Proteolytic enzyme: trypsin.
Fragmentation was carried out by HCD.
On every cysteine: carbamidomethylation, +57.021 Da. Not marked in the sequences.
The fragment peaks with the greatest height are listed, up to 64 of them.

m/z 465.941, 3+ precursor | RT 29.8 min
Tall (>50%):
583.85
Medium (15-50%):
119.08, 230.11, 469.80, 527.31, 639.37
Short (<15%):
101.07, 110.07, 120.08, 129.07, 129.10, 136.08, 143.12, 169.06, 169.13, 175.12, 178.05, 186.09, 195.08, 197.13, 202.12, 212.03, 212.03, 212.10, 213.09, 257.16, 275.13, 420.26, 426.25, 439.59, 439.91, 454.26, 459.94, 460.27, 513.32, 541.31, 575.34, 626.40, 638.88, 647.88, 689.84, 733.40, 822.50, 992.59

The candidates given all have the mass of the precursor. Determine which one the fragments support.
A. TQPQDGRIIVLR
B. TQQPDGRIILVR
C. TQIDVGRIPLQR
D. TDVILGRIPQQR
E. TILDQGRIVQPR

C
Matched b and y ions per candidate: 4 for A, 4 for B, 10 for C, 2 for D and 2 for E.

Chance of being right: 0.99
Marked peaks: 101.07 imm(Q); 175.12 y1+; 202.12 a2+; 212.10 b2-H2O+; 213.09 b2-NH3+; 230.11 b2+; 257.16 y4++; 420.26 y7++; 459.94 parent-H2O+++; 460.27 parent-NH3+++; 469.80 y8++; 513.32 y4+; 527.31 y9++; 575.34 y10-NH3++; 583.85 y10++; 626.40 y5+; 638.88 y11-H2O++; 639.37 y11-NH3++; 647.88 y11++; 822.50 y7-NH3+